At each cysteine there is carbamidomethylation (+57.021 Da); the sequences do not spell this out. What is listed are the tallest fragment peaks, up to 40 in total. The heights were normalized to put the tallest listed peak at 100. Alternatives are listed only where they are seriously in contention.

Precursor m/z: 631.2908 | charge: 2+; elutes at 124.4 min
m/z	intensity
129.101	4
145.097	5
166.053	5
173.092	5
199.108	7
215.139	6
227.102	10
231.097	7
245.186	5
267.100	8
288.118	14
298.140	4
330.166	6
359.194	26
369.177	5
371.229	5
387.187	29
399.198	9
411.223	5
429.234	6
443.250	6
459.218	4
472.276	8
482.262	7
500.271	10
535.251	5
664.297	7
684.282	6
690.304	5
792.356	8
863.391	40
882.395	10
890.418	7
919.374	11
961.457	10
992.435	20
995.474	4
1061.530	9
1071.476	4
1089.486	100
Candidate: ATPEAQEEMQK 0.99
Mods: none; Formula: C51H84N14O21S; Monoisotopic mass: 1260.5656 Da; Precursor mass error: +1.1 ppm; Explained intensity: 50%; Bond coverage: 6 of 10; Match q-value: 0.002; Cleavage: one end was not made by the enzyme; Order taken from the database: A1-T2, E8-K11
Peak assignments:
m/z 129.101: y(1)-H2O+
m/z 145.097: a(2)+
m/z 173.092: b(2)+
m/z 199.108: int TP
m/z 227.102: int PE
m/z 298.140: int PEA
m/z 535.251: y(4)+
m/z 664.297: y(5)+
m/z 684.282: int PEAQEE
m/z 792.356: y(6)+
m/z 863.391: y(7)+
m/z 992.435: y(8)+
m/z 1071.476: y(9)-H2O+
m/z 1089.486: y(9)+

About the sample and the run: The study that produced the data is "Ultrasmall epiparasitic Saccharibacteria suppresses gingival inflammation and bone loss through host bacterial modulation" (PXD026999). The sample was obtained from Schaalia odontolytica. The sample: material: cell wall; medium: brain heart infusion (BHI) broth; time: 24 h growth; extract: mutanolysin-released cell wall proteins. The protease here was trypsin. MS used: Orbitrap Fusion.